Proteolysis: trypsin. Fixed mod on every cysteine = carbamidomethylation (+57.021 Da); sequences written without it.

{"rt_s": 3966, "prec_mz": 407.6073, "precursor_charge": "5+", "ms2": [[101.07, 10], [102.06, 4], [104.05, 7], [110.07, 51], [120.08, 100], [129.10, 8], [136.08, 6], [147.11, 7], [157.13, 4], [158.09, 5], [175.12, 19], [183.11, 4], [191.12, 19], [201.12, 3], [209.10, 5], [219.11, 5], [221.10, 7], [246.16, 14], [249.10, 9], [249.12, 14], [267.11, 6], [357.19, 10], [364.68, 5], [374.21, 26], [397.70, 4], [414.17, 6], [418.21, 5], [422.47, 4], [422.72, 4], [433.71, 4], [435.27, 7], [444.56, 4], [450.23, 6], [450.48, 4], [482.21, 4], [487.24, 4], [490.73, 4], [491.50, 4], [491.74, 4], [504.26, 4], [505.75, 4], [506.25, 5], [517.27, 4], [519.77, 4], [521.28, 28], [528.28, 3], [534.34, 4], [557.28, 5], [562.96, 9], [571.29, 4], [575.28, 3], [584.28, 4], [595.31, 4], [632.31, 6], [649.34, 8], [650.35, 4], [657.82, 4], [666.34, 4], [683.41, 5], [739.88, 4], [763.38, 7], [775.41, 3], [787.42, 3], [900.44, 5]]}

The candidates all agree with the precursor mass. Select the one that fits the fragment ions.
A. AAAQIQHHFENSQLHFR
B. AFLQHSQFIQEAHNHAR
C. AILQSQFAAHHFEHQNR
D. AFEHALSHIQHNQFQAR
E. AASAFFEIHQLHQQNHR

Option D.

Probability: 99%
Labelled peaks:
- 175.12: y1
- 246.16: y2
- 374.21: y3
- 521.28: y4
- 649.34: y5
- 763.38: y6
- 900.44: y7
- 571.29: y9(2+)
- 739.88: y12(2+)
- 775.41: y13(2+)
- 517.27: y13(3+)
- 562.96: y14(3+)
- 219.11: b2
- 158.09: y1-17
- 357.19: y3-17
- 504.26: y4-17
- 632.31: y5-17
- 506.25: y8-17(2+)
- 191.12: a2
- 183.11: internal LS-18
- 201.12: internal LS
- 209.10: internal HA
- 249.10: internal EH-18
- 267.11: internal EH
- 414.17: internal FEH
- 101.07: imm(Q)
- 102.06: imm(E)
- 110.07: imm(H)
- 120.08: imm(F)